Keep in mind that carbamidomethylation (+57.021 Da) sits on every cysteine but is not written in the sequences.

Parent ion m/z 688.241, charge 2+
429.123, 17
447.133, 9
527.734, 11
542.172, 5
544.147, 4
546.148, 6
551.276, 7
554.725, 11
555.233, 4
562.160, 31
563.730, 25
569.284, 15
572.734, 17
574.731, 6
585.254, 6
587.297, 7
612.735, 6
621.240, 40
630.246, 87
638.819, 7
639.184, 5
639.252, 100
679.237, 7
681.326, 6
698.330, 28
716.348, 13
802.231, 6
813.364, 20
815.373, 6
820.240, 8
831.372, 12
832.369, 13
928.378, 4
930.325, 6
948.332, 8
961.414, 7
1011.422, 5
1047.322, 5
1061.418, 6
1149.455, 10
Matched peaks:
447.133: y4-H3PO4
562.160: y5-H3PO4
569.284: b5-H2O
572.734: b10-H3PO4++
574.731: y10-H3PO4++
587.297: b5
639.252: precursor-H3PO4++
679.237: precursor-H2O++
698.330: b6-H2O
716.348: b6
813.364: b7-H2O
820.240: y7-H3PO4
831.372: b7
948.332: y8-H3PO4
1061.418: y9-H3PO4
Best candidate: ESLKEEDES(+79.97)DD (confidence 99%)
Modifications: phosphorylation on S9
Elemental formula: C50H79N12O31P
Calculated mass: 1374.4712 Da
Explained intensity: 48%
Bonds covered: 3 of 10
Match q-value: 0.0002
Protein match: Proteasome subunit alpha type-3 (PSMA3, P25788)
Protein's organism: Homo sapiens
Specificity: one end was not made by the enzyme

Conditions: The sample originates from Homo sapiens. The protease used was trypsin. Which instrument? autoflex.